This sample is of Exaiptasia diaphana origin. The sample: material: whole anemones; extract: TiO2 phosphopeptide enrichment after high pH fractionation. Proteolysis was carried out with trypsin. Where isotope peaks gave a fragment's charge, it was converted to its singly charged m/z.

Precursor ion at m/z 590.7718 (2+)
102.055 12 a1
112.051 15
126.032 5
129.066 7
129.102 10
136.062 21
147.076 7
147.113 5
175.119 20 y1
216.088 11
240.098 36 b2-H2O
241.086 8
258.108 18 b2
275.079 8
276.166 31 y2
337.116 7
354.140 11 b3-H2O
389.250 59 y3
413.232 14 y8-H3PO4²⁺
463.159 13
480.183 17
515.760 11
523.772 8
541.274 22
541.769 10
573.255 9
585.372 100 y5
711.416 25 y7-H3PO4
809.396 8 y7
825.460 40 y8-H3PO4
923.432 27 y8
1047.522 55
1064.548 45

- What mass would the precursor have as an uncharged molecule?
  Using (m/z − 1.00728) × 2, the mass is 1179.529 Da.

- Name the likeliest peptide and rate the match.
  EQNGS[+79.9663]PVLTR - confident

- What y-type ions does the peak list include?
  y1, y2, y3, y5, y7 and y8.

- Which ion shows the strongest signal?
  m/z 585.372 corresponds to y5, i.e. the last 5 residues (PVLTR), charge 1+.

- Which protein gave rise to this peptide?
  Uncharacterized protein (A0A913X8Q9), residues 12 to 21; the same sequence is also encoded elsewhere (other genes: 1).